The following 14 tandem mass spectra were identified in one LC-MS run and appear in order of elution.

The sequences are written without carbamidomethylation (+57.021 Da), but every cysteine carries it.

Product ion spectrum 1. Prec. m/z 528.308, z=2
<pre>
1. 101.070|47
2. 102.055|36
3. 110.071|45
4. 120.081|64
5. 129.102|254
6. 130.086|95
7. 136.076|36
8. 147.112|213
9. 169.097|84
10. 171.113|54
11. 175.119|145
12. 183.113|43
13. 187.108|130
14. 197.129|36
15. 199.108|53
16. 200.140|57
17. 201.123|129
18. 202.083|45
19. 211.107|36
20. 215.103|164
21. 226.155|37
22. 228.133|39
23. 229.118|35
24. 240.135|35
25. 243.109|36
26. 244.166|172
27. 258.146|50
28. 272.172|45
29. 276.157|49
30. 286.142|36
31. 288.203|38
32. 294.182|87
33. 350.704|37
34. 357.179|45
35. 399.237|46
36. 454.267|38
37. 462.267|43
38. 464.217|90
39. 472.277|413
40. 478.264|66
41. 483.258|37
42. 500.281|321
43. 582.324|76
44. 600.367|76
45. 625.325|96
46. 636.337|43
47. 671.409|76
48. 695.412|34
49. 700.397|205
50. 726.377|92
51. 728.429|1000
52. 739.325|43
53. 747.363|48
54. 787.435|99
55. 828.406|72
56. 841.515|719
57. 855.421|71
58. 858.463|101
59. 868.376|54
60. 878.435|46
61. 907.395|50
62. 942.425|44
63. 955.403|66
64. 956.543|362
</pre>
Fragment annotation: immonium E (102.055), y1-H2O+ (129.102), y1-NH3+ (130.086), y1+ (147.112), IG internal (171.113), a2+ (187.108), PV internal (197.129), AK internal (200.140), DI-CO internal (201.123), b2+ (215.103), KP internal (226.155), DI internal (229.118), y2-H2O+ (258.146), y2+ (276.157), DIG internal (286.142), DIGA internal (357.179), y4-H2O+ (454.267), y4+ (472.277), y5+ (600.367), y6+ (671.409), y7+ (728.429), y8+ (841.515), y9+ (956.543)
Best candidate: VDIGAKPVEK, firm
Matched intensity: 58%

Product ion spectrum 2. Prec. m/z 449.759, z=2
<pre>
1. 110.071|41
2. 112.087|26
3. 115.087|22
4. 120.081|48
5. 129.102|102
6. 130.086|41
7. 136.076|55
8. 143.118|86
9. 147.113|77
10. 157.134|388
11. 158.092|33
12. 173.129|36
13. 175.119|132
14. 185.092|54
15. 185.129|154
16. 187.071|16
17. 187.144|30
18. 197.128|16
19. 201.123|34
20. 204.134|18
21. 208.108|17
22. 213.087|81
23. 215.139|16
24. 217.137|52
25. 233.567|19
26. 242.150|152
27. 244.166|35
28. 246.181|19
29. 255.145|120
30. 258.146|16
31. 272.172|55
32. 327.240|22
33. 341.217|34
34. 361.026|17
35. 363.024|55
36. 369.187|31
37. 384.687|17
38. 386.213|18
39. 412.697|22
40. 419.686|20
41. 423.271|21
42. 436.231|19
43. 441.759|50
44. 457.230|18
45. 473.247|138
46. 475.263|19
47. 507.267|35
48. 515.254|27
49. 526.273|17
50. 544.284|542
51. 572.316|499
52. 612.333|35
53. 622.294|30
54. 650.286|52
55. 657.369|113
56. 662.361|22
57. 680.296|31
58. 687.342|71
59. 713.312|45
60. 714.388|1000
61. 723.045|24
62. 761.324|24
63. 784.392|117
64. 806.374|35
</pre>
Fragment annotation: immonium R-NH3 (112.087), a2+ (157.134), y1-NH3+ (158.092), y1+ (175.119), b2+ (185.129), b3+ (242.150), y2-NH3+ (255.145), y2+ (272.172), y3-NH3+ (369.187), y3+ (386.213), y4+ (473.247), y5-H2O+ (526.273), y5+ (544.284), y6+ (657.369), y7+ (714.388)
Best candidate: ALGIASNPR, firm
Matched intensity: 56%
Apparently also in the isolation window: IPDPSNVR, 2+, precursor 449.24. Ions: y4+ (475.263), y5+ (572.316), y6+ (687.342), y7+ (784.392)

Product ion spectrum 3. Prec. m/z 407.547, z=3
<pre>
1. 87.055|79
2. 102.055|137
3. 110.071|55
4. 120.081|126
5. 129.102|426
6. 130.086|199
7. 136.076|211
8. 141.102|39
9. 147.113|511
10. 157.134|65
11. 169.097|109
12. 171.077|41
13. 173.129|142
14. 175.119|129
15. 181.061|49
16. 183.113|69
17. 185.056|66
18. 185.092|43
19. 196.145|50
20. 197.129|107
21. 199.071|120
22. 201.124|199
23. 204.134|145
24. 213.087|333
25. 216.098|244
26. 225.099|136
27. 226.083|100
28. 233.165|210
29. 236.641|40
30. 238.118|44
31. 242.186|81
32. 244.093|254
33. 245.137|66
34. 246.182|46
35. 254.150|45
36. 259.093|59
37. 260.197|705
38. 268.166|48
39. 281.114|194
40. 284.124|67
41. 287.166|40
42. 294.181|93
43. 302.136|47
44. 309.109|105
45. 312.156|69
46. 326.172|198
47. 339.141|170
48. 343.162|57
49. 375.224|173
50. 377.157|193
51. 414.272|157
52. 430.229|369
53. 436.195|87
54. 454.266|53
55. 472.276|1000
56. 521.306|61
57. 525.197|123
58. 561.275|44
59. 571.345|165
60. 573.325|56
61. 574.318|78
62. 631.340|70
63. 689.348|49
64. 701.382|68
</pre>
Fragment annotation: immonium N (87.055), immonium E (102.055), immonium H (110.071), y1-H2O+ (129.102), y1-NH3+ (130.086), y1+ (147.113), b2+ (225.099), y2+ (246.182), b3+ (339.141), y4+ (414.272), b4+ (436.195)
Best candidate: SHNPLEEPAVK, good
Matched intensity: 21%

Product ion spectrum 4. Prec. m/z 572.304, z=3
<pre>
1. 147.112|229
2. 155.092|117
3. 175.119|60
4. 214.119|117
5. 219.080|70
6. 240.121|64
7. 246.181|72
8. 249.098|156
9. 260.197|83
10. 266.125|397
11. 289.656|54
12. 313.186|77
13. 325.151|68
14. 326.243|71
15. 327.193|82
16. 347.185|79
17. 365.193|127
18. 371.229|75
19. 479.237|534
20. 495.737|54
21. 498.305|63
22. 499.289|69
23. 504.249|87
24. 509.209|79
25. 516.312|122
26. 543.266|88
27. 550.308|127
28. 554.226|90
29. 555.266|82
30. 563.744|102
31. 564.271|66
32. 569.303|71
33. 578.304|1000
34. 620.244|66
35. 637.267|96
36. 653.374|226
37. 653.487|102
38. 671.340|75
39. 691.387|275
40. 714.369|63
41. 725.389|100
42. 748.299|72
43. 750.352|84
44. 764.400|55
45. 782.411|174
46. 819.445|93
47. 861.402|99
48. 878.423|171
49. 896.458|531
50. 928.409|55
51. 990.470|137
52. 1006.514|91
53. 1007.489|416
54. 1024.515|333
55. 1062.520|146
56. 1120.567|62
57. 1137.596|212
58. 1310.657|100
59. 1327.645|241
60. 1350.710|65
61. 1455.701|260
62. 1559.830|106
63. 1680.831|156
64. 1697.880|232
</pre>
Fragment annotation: y1+ (147.112), VN internal (214.119), b4++ (240.121), b2-NH3+ (249.098), y2+ (260.197), b2+ (266.125), b5++ (289.656), VNV internal (313.186), y5++ (327.193), b3-H2O+ (347.185), b3+ (365.193), y3-NH3+ (371.229), b4+ (479.237), y4-H2O+ (498.305), y4-NH3+ (499.289), y8-NH3++ (504.249), QNEH internal (509.209), y4+ (516.312), a5+ (550.308), y9++ (569.303), b5+ (578.304), y5+ (653.374), b6+ (691.387), y12++ (725.389), y6-H2O+ (764.400), y6+ (782.411), b7+ (819.445), y7+ (896.458), y8-H2O+ (1006.514), y8-NH3+ (1007.489), y8+ (1024.515), b9+ (1062.520), y9-NH3+ (1120.567), y9+ (1137.596), b11+ (1327.645), y11+ (1350.710), b12+ (1455.701), y13-H2O+ (1559.830)
Best candidate: HQVNVLQNEHQQLK, firm
Matched intensity: 74%

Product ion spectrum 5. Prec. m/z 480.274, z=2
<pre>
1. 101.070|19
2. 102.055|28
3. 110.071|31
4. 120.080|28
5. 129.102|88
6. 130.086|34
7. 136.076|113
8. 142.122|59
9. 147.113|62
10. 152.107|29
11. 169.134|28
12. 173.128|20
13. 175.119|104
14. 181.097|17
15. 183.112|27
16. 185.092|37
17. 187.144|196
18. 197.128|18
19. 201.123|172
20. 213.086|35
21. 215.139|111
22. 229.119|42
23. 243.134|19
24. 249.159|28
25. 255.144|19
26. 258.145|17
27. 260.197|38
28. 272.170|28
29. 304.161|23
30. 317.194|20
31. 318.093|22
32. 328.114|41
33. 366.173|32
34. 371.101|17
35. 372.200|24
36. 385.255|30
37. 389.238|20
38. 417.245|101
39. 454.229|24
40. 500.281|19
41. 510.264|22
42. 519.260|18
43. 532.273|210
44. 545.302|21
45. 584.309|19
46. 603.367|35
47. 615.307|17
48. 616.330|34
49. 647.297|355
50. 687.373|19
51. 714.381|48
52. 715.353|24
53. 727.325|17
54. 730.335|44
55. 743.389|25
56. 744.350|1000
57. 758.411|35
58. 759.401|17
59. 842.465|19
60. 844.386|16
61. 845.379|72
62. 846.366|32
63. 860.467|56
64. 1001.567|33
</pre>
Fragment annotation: immonium Q (101.070), immonium E (102.055), y1-H2O+ (129.102), y1-NH3+ (130.086), y1+ (147.113), a2+ (201.123), b2+ (229.119), y2+ (260.197), y3+ (389.238), y5+ (603.367), y7-H2O+ (842.465), y7+ (860.467)
Best candidate: VEQTLELK, good
Matched intensity: 15%
Apparently also in the isolation window: LTPDDIER, 2+, precursor 479.75. Ions: y1+ (175.119), b2+ (215.139), y2+ (304.161), y3+ (417.245), y4+ (532.273), y5+ (647.297), y6+ (744.350)

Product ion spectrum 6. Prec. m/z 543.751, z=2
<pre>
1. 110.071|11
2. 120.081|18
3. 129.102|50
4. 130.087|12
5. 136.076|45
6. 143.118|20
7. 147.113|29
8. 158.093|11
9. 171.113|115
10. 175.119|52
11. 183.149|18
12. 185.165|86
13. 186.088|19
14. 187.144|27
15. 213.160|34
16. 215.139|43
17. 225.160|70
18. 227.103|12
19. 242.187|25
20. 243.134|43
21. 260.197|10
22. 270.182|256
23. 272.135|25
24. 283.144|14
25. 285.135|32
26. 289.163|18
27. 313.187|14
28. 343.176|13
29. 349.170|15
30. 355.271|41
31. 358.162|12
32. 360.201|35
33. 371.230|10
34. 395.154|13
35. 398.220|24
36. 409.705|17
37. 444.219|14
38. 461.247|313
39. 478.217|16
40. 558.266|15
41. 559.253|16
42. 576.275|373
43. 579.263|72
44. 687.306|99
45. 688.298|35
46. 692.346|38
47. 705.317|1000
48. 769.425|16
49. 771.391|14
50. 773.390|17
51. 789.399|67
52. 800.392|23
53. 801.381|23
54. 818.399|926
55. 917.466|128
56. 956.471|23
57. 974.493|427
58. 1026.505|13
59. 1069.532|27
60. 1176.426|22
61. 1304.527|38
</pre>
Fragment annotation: y1-H2O+ (129.102), y1-NH3+ (130.087), y1+ (147.113), y3+ (349.170), b4+ (395.154), y4+ (478.217), y5+ (579.263), y6+ (692.346), y7-H2O+ (771.391), y7+ (789.399)
Best candidate: [-17.0265]-QGEPLTESDK, good
Matched intensity: 6%
Apparently also in the isolation window: LGVIEDTANR, 2+, precursor 544.29. Ions: b2+ (171.113), y1+ (175.119), b3+ (270.182), y2+ (289.163), y3+ (360.201), y4+ (461.247), y5+ (576.275), y6+ (705.317), y7+ (818.399), y8+ (917.466), y9+ (974.493)

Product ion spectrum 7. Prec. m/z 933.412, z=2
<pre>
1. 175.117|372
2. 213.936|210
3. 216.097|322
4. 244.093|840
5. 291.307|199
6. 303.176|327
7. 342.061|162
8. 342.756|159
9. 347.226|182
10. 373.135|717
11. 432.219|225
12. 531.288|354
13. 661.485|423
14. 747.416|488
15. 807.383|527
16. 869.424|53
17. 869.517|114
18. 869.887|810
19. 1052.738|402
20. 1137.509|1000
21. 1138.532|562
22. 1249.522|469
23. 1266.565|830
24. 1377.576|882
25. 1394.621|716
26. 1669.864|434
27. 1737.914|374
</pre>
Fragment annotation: y1+ (175.117), a2+ (216.097), b2+ (244.093), y2+ (303.176), b3+ (373.135), y3+ (432.219), y4+ (531.288), y6+ (807.383), y9+ (1137.509), y10-NH3+ (1249.522), y10+ (1266.565), y11-NH3+ (1377.576), y11+ (1394.621)
Best candidate: NEEVQESQDEFVEQR, firm
Matched intensity: 62%

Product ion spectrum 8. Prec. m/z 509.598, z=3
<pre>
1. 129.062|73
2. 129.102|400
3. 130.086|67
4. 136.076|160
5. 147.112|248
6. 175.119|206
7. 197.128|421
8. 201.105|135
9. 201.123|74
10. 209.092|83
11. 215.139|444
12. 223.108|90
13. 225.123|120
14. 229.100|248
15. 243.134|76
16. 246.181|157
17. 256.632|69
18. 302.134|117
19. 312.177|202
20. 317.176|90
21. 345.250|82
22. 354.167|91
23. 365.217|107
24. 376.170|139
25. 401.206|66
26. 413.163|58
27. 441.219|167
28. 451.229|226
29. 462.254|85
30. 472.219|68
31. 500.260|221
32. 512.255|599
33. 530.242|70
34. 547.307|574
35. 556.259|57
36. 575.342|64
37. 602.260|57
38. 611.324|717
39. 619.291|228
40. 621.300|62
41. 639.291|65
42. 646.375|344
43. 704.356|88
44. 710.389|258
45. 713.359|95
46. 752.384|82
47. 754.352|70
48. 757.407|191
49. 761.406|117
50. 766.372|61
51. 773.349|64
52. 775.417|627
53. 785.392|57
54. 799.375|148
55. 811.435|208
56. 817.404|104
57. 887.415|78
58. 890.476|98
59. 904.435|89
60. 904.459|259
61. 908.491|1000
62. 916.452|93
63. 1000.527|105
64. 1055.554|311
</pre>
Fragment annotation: y1+ (175.119), y4++ (256.632), y2+ (312.177), PMF internal (376.170), y3+ (441.219), b4+ (472.219), y4+ (512.255), b5-NH3+ (602.260), y5+ (611.324), b5+ (619.291), y6+ (710.389), b7-H2O+ (799.375), y7+ (811.435), b7+ (817.404), y8-H2O+ (890.476), y8+ (908.491), b8+ (916.452), y9+ (1055.554)
Best candidate: DKPMFPTVVAEHR, firm
Matched intensity: 39%

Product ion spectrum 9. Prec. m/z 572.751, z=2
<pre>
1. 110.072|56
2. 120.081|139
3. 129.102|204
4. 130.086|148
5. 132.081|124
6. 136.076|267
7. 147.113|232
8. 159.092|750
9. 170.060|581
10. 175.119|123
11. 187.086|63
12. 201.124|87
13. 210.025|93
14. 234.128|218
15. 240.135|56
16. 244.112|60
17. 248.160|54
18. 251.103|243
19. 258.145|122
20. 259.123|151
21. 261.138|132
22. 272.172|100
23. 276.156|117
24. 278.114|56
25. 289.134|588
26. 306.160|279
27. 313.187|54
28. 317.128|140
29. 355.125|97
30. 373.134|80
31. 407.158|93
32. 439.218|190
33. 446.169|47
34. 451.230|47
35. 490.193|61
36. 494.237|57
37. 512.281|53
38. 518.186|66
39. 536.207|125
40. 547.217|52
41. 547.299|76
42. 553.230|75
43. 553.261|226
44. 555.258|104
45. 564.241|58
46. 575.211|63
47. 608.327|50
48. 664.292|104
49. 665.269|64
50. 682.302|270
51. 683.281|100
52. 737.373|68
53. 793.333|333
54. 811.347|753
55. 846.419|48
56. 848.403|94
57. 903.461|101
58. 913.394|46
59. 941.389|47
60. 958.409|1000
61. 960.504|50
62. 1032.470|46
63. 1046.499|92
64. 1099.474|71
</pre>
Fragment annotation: immonium F (120.081), y1-H2O+ (129.102), y1-NH3+ (130.086), immonium Y (136.076), y1+ (147.113), immonium W (159.092), y2-H2O+ (258.145), y2+ (276.156), NY internal (278.114), a2+ (306.160), EEN-H2O internal (355.125), EEN internal (373.134), ENY internal (407.158), y3+ (439.218), y4+ (553.261), precursor-NH3++ (564.241), y5-H2O+ (664.292), y5-NH3+ (665.269), y5+ (682.302), y6-H2O+ (793.333), y6+ (811.347), y7-NH3+ (941.389), y7+ (958.409)
Best candidate: WFEENYEK, firm
Matched intensity: 55%

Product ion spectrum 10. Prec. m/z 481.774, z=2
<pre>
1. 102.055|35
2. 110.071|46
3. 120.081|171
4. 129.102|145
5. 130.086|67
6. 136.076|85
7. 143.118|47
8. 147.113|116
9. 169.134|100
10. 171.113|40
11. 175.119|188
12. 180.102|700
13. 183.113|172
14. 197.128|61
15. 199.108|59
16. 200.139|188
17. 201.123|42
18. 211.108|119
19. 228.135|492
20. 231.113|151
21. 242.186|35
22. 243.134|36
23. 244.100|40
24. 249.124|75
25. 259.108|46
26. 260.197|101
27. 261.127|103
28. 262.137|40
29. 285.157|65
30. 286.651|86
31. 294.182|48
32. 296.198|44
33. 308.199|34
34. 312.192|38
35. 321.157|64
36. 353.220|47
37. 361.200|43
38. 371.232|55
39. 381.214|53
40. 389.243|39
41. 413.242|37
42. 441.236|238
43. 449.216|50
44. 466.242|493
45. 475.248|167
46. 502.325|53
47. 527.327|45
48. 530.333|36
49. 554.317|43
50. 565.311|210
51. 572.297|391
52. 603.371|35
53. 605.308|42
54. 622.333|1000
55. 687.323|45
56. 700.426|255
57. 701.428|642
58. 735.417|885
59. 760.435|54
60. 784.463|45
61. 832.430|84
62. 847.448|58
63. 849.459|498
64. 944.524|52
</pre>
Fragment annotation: immonium Y (136.076), LG-CO internal (143.118), LG internal (171.113), y1+ (175.119), a2+ (200.139), b2-NH3+ (211.108), b2+ (228.135), NLG internal (285.157), y2-NH3+ (321.157), b4-NH3+ (381.214), y4-NH3+ (449.216), y4+ (466.242), y5+ (565.311), y6-NH3+ (605.308), y6+ (622.333), y7+ (735.417), y8-NH3+ (832.430), y8+ (849.459)
Best candidate: INLGVGAYR, firm
Matched intensity: 48%

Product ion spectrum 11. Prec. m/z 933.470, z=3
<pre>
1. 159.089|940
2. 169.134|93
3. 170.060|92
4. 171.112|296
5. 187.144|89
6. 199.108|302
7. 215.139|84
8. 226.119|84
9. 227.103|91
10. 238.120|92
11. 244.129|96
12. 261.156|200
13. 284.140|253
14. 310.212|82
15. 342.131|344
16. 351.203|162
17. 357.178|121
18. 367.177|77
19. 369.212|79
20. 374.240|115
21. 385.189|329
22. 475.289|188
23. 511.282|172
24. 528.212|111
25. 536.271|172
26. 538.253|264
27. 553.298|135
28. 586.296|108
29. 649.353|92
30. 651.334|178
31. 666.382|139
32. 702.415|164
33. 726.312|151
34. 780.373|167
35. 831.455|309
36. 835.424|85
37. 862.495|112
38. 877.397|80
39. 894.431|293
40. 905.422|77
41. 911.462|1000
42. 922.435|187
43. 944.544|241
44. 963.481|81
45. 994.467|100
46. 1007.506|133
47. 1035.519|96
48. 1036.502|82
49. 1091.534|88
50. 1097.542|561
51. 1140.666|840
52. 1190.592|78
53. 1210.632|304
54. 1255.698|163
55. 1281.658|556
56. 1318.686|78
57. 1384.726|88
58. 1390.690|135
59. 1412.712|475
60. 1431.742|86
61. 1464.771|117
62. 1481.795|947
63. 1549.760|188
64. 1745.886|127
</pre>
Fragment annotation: immonium W (159.089), b4-H2O+ (351.203), b4+ (369.212), PVHMA internal (536.271), y5+ (586.296), PVHMAL internal (649.353), y8-NH3+ (894.431), y8+ (911.462), b11-H2O+ (1035.519), b11-NH3+ (1036.502), y9+ (1097.542), y10+ (1210.632), y11+ (1281.658), y12+ (1412.712), y13+ (1549.760), y15+ (1745.886)
Best candidate: GPLTIEQGADAPVHMALWPVEENAPR, good
Matched intensity: 38%

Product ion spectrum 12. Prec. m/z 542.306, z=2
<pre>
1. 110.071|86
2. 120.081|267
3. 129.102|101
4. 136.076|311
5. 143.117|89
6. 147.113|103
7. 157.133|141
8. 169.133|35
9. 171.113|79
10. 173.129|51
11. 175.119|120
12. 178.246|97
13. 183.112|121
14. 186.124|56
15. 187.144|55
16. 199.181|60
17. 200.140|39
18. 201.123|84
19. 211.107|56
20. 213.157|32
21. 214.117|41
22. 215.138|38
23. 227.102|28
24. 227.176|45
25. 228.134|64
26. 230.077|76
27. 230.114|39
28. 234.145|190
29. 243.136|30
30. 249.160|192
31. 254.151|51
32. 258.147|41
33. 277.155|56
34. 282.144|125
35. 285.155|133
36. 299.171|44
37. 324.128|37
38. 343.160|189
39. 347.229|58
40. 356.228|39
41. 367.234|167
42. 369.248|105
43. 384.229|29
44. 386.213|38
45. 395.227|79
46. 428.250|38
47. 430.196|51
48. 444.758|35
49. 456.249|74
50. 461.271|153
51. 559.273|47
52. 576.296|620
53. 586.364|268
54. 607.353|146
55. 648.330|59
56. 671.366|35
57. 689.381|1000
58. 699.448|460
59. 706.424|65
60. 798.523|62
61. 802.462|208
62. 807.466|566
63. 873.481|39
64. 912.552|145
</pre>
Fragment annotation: y1-H2O+ (129.102), y1+ (147.113), a2+ (183.112), b2+ (211.107), y2+ (234.145), a3+ (254.151), b3+ (282.144), LDN internal (343.160), y3+ (347.229), a4+ (367.234), b4+ (395.227), y8-H2O++ (428.250), DNLS internal (430.196), y4+ (461.271), y5-NH3+ (559.273), y5+ (576.296), y6-H2O+ (671.366), y6+ (689.381), y7+ (802.462)
Best candidate: [-17.0265]-QVALLDNLSK, firm
Matched intensity: 42%
Apparently also in the isolation window: GLNVLANLLR, 2+, precursor 541.84. Ions: b2+ (171.113), y1+ (175.119), b3+ (285.155), y5+ (586.364), y6+ (699.448), y7+ (798.523)

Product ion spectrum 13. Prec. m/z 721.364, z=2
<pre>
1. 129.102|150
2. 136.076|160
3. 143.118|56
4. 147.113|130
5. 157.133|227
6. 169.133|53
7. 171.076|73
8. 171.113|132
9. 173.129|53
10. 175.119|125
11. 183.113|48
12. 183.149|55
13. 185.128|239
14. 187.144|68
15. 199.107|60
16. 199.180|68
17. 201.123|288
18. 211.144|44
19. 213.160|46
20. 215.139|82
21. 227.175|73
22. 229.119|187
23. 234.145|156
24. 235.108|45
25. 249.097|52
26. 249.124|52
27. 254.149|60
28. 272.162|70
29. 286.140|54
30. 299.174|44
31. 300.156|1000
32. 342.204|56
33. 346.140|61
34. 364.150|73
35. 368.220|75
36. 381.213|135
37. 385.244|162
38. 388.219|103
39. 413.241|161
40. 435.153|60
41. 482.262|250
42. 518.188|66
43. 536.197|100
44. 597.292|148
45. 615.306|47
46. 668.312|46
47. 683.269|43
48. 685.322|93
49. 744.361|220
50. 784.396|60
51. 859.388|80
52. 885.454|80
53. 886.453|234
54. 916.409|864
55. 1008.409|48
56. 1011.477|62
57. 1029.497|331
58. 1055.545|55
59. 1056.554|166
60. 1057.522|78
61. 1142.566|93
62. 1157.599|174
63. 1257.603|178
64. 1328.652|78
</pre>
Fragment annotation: y1-H2O+ (129.102), LG-CO internal (143.118), y1+ (147.113), a2+ (157.133), LG internal (171.113), b2+ (185.128), LL-CO internal (199.180), DL-CO internal (201.123), LL internal (227.175), DL internal (229.119), y2+ (234.145), FS internal (235.108), TF internal (249.124), a3+ (272.162), LGD internal (286.140), b3+ (300.156), DLL internal (342.204), FDT-H2O internal (346.140), FDT internal (364.150), y3+ (381.213), a4+ (385.244), b4+ (413.241), GDFD internal (435.153), y4+ (482.262), y5+ (597.292), y6+ (744.361), y7+ (859.388), y8+ (916.409), y9-H2O+ (1011.477), y9+ (1029.497), y10+ (1142.566), y11+ (1257.603), y12+ (1328.652)
Best candidate: IADLLGDFDTFSK, firm
Matched intensity: 70%

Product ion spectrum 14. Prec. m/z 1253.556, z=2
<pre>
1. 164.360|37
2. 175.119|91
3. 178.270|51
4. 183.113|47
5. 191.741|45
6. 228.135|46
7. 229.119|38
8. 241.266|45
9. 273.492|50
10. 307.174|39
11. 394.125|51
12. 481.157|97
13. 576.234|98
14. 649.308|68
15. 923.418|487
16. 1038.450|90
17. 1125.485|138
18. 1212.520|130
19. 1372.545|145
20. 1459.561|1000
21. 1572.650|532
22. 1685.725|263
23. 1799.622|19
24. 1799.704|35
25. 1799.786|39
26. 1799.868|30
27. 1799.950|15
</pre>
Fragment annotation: y1+ (175.119), b2-H2O+ (183.113), LN internal (228.135), DL internal (229.119), YDD internal (394.125), SYDD internal (481.157), b5-H2O+ (576.234), y7+ (923.418), y8+ (1038.450), y9+ (1125.485), y10+ (1212.520), y11+ (1372.545), y12+ (1459.561), y13+ (1572.650), y14+ (1685.725), y15+ (1799.786)
Best candidate: LSYDDLNLISCSSDGTMCIWR, firm
Matched intensity: 88%

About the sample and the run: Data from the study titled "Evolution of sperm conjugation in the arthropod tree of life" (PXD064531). Sample conditions: organism: Cuerna striata; material: spermatostyles (pooled from several males); extract: SDS-PAGE gel slice, in-gel tryptic digest; fraction: gel slice 2. Proteins were cut into peptides with trypsin. Mass spectrometer: Orbitrap Fusion Lumos.